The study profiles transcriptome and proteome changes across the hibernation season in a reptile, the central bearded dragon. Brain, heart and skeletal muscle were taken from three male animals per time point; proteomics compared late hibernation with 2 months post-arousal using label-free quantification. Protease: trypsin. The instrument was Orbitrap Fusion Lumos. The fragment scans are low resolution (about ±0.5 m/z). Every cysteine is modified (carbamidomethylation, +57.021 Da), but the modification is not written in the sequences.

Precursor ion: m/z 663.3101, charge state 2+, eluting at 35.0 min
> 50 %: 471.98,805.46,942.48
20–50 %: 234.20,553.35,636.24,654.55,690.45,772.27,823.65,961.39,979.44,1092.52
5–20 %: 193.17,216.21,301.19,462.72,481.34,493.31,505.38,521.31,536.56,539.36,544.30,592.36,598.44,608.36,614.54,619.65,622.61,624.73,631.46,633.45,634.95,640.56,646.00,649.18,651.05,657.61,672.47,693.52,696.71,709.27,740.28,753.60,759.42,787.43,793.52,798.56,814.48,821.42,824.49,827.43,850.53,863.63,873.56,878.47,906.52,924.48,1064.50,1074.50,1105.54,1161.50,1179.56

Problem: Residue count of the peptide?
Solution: A total of 12 residues.

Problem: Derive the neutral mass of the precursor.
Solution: The m/z less the proton mass (1.00728), all multiplied by 2, is 1324.606 Da.

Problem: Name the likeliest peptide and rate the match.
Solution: GYYHDGQGTLSK
Reliability: 0.99

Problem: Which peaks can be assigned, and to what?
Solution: y2 = 234.20; y5 = 505.38; y6 = 633.45; y7 = 690.45; y8 = 805.46; y9 = 942.48; y9²⁺ = 471.98; y10 = 1105.54; y10²⁺ = 553.35; y11²⁺ = 634.95; b4 = 521.31; b5 = 636.24; b7 = 821.42; b8 = 878.47; b9 = 979.44; b10 = 1092.52; b11 = 1179.56; y2-H2O = 216.21; y7-H2O = 672.47; y8-H2O = 787.43; y9-H2O = 924.48; b9-H2O = 961.39; b9-H2O²⁺ = 481.34; b10-H2O = 1074.50; b11-H2O = 1161.50; a2 = 193.17; a4 = 493.31; a5 = 608.36; a7 = 793.52; a10 = 1064.50; p-H2O²⁺ = 654.55

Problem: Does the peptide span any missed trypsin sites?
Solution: Missed sites: 0.

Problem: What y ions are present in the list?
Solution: y2, y5, y6, y7, y8, y9, y10 and y11.